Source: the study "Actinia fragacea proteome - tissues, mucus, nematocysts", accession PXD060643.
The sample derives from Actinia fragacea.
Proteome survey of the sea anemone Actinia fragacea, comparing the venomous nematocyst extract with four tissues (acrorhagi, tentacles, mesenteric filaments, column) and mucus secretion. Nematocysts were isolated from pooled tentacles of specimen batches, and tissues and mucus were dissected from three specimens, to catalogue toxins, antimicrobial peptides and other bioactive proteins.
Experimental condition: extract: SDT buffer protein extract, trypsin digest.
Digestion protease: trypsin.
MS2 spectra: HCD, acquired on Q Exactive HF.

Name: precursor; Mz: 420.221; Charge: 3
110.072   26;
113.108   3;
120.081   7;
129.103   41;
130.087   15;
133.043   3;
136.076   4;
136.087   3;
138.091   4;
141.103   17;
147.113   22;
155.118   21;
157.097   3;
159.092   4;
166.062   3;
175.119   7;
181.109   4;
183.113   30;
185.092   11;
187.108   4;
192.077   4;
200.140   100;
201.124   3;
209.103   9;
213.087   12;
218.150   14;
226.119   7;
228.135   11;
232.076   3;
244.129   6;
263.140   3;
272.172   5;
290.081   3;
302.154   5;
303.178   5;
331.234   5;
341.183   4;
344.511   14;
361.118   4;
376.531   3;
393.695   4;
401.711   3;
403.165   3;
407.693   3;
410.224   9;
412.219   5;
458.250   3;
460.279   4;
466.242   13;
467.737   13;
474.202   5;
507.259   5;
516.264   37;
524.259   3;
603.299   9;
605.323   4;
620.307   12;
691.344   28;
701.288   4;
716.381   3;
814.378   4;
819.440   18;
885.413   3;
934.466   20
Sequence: NLPDKAC(cam)ELAK - confident
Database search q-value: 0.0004
Protein: 14-3-3-like protein 2 (LOC116301142, A0A6P8IGQ7)
Neutral mass: 1257.641 Da
Fragment matches: 147.11 is y1; 218.15 is y2; 331.23 is y3; 460.28 is y4; 620.31 is y5; 691.34 is y6; 819.44 is y7; 410.22 is y7^2; 934.47 is y8; 467.74 is y8^2; 516.26 is y9^2; 344.51 is y9^3; 228.14 is b2; 129.10 is y1-18; 130.09 is y1-17; 201.12 is y2-17; 401.71 is y7-17^2; 507.26 is y9-18^2; 200.14 is a2; 185.09 is internal-PD-28; 213.09 is internal-PD; 232.08 is internal-AC(cam); 244.13 is internal-DK; 290.08 is internal-C(cam)E; 341.18 is internal-PDK; 361.12 is internal-AC(cam)E; 403.17 is internal-C(cam)EL; 412.22 is internal-PDKA; 474.20 is internal-AC(cam)EL; 701.29 is internal-PDKAC(cam)E; 133.04 is imm. C(cam)